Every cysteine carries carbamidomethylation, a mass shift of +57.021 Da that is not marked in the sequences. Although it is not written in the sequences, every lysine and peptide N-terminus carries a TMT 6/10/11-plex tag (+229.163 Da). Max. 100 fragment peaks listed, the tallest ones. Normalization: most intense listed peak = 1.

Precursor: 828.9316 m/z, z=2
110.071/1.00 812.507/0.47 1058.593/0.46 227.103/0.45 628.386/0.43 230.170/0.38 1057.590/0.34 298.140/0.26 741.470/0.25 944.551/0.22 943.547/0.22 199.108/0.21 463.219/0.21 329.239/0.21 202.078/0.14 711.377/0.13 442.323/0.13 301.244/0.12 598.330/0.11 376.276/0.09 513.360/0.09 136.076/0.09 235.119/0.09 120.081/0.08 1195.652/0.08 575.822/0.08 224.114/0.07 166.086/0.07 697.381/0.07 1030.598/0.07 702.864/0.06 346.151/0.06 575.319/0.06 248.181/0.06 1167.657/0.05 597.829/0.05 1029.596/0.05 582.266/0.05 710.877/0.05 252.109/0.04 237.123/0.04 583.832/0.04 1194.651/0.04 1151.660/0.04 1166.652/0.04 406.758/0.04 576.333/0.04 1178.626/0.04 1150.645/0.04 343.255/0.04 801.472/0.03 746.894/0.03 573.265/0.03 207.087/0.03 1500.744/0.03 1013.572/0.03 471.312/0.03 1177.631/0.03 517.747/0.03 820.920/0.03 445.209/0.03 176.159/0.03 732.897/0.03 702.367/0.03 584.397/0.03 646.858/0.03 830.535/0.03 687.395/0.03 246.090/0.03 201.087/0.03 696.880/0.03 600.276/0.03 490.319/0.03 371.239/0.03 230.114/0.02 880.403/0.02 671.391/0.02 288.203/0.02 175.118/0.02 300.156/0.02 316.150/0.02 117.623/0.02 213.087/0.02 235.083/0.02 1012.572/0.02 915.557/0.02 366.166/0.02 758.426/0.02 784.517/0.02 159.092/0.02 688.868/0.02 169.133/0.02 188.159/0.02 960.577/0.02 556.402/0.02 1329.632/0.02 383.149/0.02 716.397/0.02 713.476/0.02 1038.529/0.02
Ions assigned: H immonium 110.071, b6 812.507, int. PE 227.103, b4 628.386, tag ion 230.170, b8 1057.590, int. PEA 298.140, b5 741.470, b7 iso1 944.551, b7 943.547, int. PE-CO 199.108, y4 463.219, b1 329.239, b2 442.323, a1 301.244, b3 513.360, int. HP 235.119, F immonium 120.081, int. NH-CO 224.114, y1 166.086, a8 iso1 1030.598, a9 iso1 1167.657, b9 2+ 597.829, a8 1029.596, y5-H2O 582.266, b11 2+ 710.877, int. NH 252.109, y2 237.123, b9 1194.651, a9 1166.652, b9-NH3 iso1 1178.626, b9-NH3 1177.631, y4-H2O 445.209, b11-NH3 2+ 702.367, int. MN 246.090, int. EA 201.087, y5 600.276, int. LAD 300.156, a7 915.557, y3 366.166, a6 784.517, int. MNH 383.149, a5 713.476
Putative peptide: VLADLAMNHPEAF (very strong, 99%)
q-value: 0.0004; Precursor neutral mass: 1655.849 Da; Residues the ladder does not order: none

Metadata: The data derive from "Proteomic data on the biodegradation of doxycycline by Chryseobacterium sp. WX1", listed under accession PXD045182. Sampled organism(s): Chryseobacterium sp. P567. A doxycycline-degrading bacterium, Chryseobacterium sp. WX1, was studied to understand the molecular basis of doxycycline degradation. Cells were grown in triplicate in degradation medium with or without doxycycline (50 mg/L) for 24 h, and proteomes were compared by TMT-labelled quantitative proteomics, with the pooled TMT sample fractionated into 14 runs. The sample: strain: WX1; material: cells; time: 24 h; medium: doxycycline degradation medium. Digestion: trypsin. The instrument was Orbitrap Exploris 480, and the fragmentation method was HCD.